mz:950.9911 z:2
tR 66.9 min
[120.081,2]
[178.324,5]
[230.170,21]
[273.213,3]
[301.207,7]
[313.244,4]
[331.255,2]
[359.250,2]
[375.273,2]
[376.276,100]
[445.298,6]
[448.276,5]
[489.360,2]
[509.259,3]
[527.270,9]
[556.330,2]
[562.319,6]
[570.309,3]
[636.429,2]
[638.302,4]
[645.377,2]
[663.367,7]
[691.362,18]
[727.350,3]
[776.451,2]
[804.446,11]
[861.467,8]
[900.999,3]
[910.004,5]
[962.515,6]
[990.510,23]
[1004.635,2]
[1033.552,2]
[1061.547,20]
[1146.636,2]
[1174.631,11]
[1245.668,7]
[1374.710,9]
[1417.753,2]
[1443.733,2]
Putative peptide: [TMT6plex]-AFNELGEALAEC[Trioxidation]K[TMT6plex] (good, 90%)
Mods: a TMT 6/10/11-plex tag on the N-terminus, trioxidation on C12 and a TMT 6/10/11-plex tag on K13 | Theoretical neutral mass: 1899.9654 Da | Mass error: +1.2 ppm | Share of listed intensity explained: 87% | Backbone bonds with an ion: 12 of 12 | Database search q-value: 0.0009 | Protein match: Myosin-binding protein C, fast-type (Mybpc2, Q5XKE0)
Assigned peaks: y1 (376.276); y2 (527.270); y4 (727.350); b1 (301.207); b2 (448.276); b3 (562.319); b4 (691.362); b5 (804.446); b6 (861.467); b7 (990.510); b8 (1061.547); b9 (1174.631); b10 (1245.668); b11 (1374.710); y1-NH3 (359.250); y2-H2O (509.259); y3-H2O (638.302); a1 (273.213); a4 (663.367); a5 (776.451); a7 (962.515); a8 (1033.552); a9 (1146.636); imm. F (120.081); cleaved tag (230.170)

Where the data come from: The sample was taken from Mus musculus. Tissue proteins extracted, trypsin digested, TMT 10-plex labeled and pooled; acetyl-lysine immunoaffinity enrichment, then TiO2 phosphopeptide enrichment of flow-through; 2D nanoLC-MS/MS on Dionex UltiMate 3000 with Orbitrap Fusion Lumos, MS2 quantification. Experimental condition: strain: C57BL/6J; material: quadriceps muscle; extract: TiO2 phosphopeptide enrichment (acetyl-lysine flow-through); sex: male; mixed groups: young, aged, aged + Corylin, pooled reference. Digestion: trypsin. Analysis was carried out on Orbitrap Fusion Lumos.